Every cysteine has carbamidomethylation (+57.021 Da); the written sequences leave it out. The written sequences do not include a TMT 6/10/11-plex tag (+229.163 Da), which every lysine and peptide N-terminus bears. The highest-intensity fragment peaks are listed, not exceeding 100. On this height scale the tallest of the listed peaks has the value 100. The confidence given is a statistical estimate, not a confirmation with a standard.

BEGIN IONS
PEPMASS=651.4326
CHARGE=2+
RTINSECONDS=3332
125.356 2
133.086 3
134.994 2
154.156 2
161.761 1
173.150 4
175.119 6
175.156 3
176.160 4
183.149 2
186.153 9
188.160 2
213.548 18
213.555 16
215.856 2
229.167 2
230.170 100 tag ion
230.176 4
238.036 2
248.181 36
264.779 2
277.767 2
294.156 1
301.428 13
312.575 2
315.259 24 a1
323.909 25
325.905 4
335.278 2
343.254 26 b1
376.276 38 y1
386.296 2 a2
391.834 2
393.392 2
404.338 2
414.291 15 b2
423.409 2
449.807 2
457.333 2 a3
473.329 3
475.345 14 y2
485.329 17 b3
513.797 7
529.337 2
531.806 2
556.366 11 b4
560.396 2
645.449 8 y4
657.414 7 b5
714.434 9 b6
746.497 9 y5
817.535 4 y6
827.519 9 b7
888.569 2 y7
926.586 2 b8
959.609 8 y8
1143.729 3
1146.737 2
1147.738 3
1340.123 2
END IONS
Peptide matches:
1) IAAATGLVK: 99%
Modifications: only the fixed ones | Elemental formula: C54[13C]8H110N12[15N]2O15 | Monoisotopic mass: 1300.8484 Da | Mass error: +1.7 ppm | Intensity explained: 60% | Bond coverage: 8 of 8 | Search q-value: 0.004 | Protein match: Beta-synuclein (Sncb, Q91ZZ3) | Protein positions: 76-84 | Taxon: Mus musculus | Neutral mass: 1300.851 Da | Specificity: one end was not made by the enzyme | Stretches of unproven order: none

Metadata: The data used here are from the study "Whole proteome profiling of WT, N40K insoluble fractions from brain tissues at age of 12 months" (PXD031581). The sample derives from Mus musculus. Conditions of this sample: run type: fraction series; material: hippocampus; time: 12 months of age; extract: RIPA-insoluble fraction (8 M urea, 2% SDS); tmt mix: wild type and N40K transgenic; fraction: 32. Enzyme: trypsin. MS2 spectra: HCD, acquired on Q Exactive HF.